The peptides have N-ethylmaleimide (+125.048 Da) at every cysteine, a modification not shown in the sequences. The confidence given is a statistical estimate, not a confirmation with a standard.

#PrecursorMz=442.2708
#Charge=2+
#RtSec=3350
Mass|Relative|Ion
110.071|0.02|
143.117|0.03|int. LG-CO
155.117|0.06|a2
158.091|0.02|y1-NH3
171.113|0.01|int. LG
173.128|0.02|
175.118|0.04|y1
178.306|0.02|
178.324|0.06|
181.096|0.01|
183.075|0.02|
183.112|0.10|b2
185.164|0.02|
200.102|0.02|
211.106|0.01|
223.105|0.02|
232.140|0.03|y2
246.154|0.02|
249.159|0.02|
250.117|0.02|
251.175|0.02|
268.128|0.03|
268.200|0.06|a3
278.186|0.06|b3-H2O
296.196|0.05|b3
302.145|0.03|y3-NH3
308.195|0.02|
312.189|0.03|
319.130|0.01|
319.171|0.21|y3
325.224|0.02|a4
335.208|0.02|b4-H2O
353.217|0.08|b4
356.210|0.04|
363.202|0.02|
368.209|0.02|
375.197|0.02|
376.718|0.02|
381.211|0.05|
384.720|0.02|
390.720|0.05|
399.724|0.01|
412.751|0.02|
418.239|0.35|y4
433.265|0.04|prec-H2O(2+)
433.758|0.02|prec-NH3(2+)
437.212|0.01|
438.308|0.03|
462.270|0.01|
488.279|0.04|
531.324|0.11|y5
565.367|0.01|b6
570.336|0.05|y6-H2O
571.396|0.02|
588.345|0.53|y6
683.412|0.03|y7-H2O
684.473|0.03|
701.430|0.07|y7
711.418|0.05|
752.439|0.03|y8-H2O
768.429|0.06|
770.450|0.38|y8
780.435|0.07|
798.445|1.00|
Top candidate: LS[-18.0106]LGLVSGR
Confidence: 90%
Alternative assignments: none
Mods: dehydration on S2 | Monoisotopic mass: 882.5287 Da | Explained intensity: 55% | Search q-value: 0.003 | Observed mass: 882.527 Da | Order not fixed by the main ion series: none

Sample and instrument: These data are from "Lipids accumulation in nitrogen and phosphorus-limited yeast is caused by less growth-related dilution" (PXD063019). The study covers Yarrowia lipolytica and Rhodotorula toruloides. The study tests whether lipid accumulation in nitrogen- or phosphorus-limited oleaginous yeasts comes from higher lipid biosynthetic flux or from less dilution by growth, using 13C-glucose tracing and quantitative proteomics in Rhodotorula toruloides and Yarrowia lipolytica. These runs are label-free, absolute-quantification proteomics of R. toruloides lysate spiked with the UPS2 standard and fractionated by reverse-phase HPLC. Conditions of this sample: strain: IFO0880; material: cells; method: label-free data-dependent acquisition, Orbitrap Fusion Lumos. The sample was digested using trypsin. The technique used to fragment the peptides was HCD.